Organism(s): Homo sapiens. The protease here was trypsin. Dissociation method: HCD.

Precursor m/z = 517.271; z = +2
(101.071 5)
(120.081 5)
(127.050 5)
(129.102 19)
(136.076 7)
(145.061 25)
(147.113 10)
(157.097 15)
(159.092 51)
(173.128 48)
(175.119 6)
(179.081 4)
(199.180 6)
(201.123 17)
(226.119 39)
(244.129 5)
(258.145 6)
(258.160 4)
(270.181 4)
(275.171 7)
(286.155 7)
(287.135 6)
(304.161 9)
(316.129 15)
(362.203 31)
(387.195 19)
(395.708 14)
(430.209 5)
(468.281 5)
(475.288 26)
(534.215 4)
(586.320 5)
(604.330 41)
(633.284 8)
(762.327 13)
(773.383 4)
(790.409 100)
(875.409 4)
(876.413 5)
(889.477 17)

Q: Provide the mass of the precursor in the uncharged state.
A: It is 1032.527 Da, since (m/z − 1.00728) × 2 gives that value.

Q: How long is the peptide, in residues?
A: It contains 8 residues.

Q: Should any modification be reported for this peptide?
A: Yep: carbamylation on the N-terminus.

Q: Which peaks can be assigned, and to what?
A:
101.071  Q immonium
129.102  y1-H2O
145.061  b1
147.113  y1
159.092  W immonium
173.128  int(IS-CO)
201.123  int(IS)
226.119  b2-H2O
244.129  b2
258.145  y2-NH3
258.160  int(VW-CO)
275.171  y2
286.155  int(VW)
316.129  int(WE)
362.203  y3
387.195  y6-NH3(2+)
395.708  y6(2+)
430.209  b3
475.288  y4
586.320  y5-H2O
604.330  y5
773.383  y6-NH3
790.409  y6
889.477  y7

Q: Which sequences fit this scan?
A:
1) (carb)-TVWEISQK: almost certain, 99%

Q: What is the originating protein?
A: Ribonucleoside-diphosphate reductase large subunit (RRM1, P23921), residues 682 to 689.

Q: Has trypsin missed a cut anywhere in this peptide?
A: Zero.